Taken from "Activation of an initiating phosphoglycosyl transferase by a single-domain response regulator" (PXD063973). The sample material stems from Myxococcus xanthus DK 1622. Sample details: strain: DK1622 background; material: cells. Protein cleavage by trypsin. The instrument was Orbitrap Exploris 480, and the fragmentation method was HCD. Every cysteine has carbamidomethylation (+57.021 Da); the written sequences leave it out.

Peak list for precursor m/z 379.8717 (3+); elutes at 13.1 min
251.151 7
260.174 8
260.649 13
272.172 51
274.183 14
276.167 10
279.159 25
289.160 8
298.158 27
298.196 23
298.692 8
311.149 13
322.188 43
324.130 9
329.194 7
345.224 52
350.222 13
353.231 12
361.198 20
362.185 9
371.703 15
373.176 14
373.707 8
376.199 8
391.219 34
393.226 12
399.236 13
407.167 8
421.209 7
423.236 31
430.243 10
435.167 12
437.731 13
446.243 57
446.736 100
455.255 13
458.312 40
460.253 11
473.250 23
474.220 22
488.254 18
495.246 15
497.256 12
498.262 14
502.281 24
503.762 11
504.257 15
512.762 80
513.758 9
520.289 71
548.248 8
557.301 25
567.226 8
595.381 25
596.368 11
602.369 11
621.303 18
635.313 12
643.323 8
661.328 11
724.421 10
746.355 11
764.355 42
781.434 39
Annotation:
* 345.224 = y3
* 458.312 = y4
* 724.421 = y6
* 781.434 = y7
* 391.219 = y7^2
* 455.255 = y8^2
* 512.762 = y9^2
* 446.243 = y8-18^2
* 446.736 = y8-17^2
* 503.762 = y9-18^2
* 504.257 = y9-17^2
* 473.250 = b9-18^2
* 324.130 = int GEH
Proposed sequence: LDQGEHIIGR
Reliability: 99%
Modified residues: none
Theoretical neutral mass: 1136.5938 Da
Matched intensity: 36%
Bonds covered: 6 of 9
Observed mass: 1136.593 Da
Probable co-eluting peptide: FTKEDPTFR, 3+, precursor 380.86. Ions: y2 322.188, y3 423.236, y4 520.289, y5 635.313, y6 764.355